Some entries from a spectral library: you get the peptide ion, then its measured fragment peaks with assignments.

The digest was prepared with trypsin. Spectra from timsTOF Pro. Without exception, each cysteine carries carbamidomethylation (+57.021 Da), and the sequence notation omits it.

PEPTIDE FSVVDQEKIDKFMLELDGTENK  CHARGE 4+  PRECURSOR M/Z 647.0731
201.13/14
217.14/14
235.11/22 b(2)
235.12/26
242.15/16
253.13/16
289.16/15
307.16/15
357.21/15
369.18/13
379.19/13
383.19/21
385.13/13
385.25/14
390.20/31 y(3)
427.72/21
472.22/14
492.25/19
496.22/19
498.22/16
512.24/22
522.77/16
529.26/14
538.30/14
548.27/81 b(5)
548.28/34
550.28/15
595.29/16
611.28/21
622.33/22
628.22/20
630.35/13
632.34/14
663.30/100 y(6)
680.36/16
686.86/22
693.32/14
712.86/19 y(12)^2
744.85/14
751.71/23
762.38/43
776.37/70 y(7)
780.39/27
784.73/22
822.44/27
828.40/14
845.42/14
850.45/21
855.42/17
863.43/26
881.48/14
887.40/15 y(8)-H2O
890.41/18
905.42/78 y(8)
955.50/13 y(16)^2
1018.51/36 y(9)
1019.51/42 b(17)^2
1077.03/15 y(18)^2
1118.57/16
1206.63/20
1218.56/13
1327.65/31
1569.77/41
1652.79/24 y(14)
Estimated probability: 99%

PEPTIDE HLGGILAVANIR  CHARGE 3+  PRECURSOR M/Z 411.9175
223.16/11 a(2)
228.13/5 internal-NI
239.10/10
251.15/9 b(2)
255.15/5
267.11/4
271.18/13 y(2)-NH3
274.14/5
281.11/15
284.15/4
285.16/4
285.20/4
286.14/4
286.17/8
288.20/4 y(2)
310.18/5
311.17/5
311.63/4
338.21/4
341.22/10 internal-LGGI
345.69/4
349.95/4
361.18/5
365.20/44 b(4)
365.23/4
368.19/6
368.20/5
368.22/5
370.21/5
375.22/5
380.19/4
382.22/4
385.21/10
385.22/8 y(3)-NH3
385.26/5
399.24/5
402.25/20 y(3)
421.22/4
424.25/4
439.23/5
450.28/59 a(5)
456.25/4
473.28/81 y(4)
475.30/6
478.25/4
478.28/100 b(5)
478.30/5
522.32/5
529.35/4
534.29/4
549.31/10
555.33/6 y(5)-NH3
563.36/6 a(6)
564.39/4
572.36/42 y(5)
573.29/6
577.30/5
582.33/5
591.36/18 b(6)
591.37/11
643.39/84 y(6)
662.40/17 b(7)
662.42/4
663.39/13
Estimated probability: 99%